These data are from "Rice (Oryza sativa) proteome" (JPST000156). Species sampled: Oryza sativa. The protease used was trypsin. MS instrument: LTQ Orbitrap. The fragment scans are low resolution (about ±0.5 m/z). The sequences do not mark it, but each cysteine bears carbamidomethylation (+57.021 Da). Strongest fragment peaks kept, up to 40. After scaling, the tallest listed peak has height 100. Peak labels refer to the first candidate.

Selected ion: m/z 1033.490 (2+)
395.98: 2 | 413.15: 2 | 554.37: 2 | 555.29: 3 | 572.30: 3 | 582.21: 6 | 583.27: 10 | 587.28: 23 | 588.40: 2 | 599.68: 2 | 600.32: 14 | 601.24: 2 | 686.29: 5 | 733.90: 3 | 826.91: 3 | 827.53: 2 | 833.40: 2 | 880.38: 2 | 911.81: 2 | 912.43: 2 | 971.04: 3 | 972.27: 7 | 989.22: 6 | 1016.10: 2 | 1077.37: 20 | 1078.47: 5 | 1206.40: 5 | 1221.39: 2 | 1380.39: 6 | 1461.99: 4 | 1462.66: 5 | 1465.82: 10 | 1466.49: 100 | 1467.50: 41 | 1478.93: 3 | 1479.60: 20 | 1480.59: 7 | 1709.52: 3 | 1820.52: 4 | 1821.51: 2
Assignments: {"y5": 587.28, "y6 +V": 686.29, "y7 +F": 833.40, "y9 +PF": 1077.37, "y10 +E": 1206.40, "y12 +PY": 1466.49, "y12^2": 733.90, "y13^2 +W": 826.91, "y14 +G": 1709.52, "b5": 600.32, "b8 +PYE": 989.22, "b11 +PFF": 1380.39, "b12 +V": 1479.60, "b15 +PED": 1820.52, "b4-H2O": 395.98, "b5-H2O": 582.21, "b5-NH3": 583.27, "b8-NH3": 972.27, "b12-NH3": 1462.66, "y5 13C": 588.40, "b5 13C": 601.24, "y9 13C": 1078.47, "y12 13C": 1467.50, "b12 13C": 1480.59, "b15 13C": 1821.51}
Assignment: ENLGWPYEPFFVPEDVK [0.99]
Theoretical neutral mass: 2064.9833 Da | Bonds covered: 9 of 16 | Observed mass: 2064.965 Da | Order taken from the database: E1-L3, P6-Y7, P9-F10, P13-D15, V16-K17